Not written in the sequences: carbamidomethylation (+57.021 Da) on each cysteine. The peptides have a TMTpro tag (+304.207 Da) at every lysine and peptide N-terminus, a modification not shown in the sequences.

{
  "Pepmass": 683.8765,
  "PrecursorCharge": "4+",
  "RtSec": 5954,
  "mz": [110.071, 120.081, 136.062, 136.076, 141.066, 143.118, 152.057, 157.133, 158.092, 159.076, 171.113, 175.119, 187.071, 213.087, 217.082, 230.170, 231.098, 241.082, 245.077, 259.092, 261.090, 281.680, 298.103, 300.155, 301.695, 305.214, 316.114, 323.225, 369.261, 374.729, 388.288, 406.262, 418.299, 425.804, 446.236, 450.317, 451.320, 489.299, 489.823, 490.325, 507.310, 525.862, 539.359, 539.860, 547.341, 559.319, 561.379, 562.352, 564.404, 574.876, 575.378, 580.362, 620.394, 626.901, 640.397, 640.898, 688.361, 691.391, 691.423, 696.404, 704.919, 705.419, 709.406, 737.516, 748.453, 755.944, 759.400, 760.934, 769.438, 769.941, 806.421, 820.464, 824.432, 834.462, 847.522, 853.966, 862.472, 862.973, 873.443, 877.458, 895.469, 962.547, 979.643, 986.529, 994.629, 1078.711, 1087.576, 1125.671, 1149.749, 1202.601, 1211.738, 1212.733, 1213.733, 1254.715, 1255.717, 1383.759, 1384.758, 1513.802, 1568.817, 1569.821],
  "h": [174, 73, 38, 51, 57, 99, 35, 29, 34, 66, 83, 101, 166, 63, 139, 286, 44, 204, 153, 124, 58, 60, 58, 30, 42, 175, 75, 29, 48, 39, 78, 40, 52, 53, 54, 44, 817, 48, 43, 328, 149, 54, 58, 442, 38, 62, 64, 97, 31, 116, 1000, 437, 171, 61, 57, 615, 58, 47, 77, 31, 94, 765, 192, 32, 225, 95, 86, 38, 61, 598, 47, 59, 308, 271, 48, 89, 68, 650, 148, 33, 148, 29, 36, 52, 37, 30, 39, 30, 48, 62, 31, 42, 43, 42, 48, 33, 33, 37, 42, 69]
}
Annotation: 451.320 [y1], 580.362 [y2], 709.406 [y3], 824.432 [y4], 895.469 [y5], 737.516 [b1], 369.261 [b1++], 425.804 [b2++], 979.643 [b3], 490.325 [b3++], 1078.711 [b4], 539.860 [b4++], 1149.749 [b5], 575.378 [b5++], 640.898 [b6++], 705.419 [b7++], 769.941 [b8++], 834.462 [b9++], 862.973 [b10++], 562.352 [y2-H2O], 281.680 [y2-H2O++], 691.391 [y3-H2O], 806.421 [y4-H2O], 877.458 [y5-H2O], 760.934 [b8-H2O++], 853.966 [b10-H2O++], 143.118 [int(VA-CO)], 159.076 [int(EG-CO)], 171.113 [int(VA)], 187.071 [int(EG)], 217.082 [int(DE-CO)], 231.098 [int(EE-CO)], 241.082 [int(EE-H2O)], 245.077 [int(DE)], 259.092 [int(EE)], 261.090 [int(ME)], 298.103 [int(EEG-H2O)], 300.155 [int(EVA)], 316.114 [int(EEG)], 305.214 [tag ion]
Assignment: KLEVAMEEEGLADEEK, firm
Theoretical neutral mass: 2731.4771 Da
Matched intensity: 69%
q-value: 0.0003
Protein: Serine/threonine-protein kinase 38-like (STK38L, Q9Y2H1)
Protein positions: 48-63
Taxon: Homo sapiens
Neutral mass: 2731.477 Da
Likely also present: TTLQVDTLNAELAAER (3+, m/z 683.71): 175.119 [y1], 446.236 [y4], 507.310 [b2], 559.319 [y5], 620.394 [b3], 688.361 [y6], 748.453 [b4], 759.400 [y7], 847.522 [b5], 873.443 [y8], 962.547 [b6], 986.529 [y9], 1087.576 [y10], 1202.601 [y11]

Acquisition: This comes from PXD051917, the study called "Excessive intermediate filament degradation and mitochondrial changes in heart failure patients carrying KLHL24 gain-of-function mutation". The sample derives from Homo sapiens. Peptides were produced with trypsin as the protease. Precursors were fragmented using HCD; instrument: Orbitrap Exploris 480.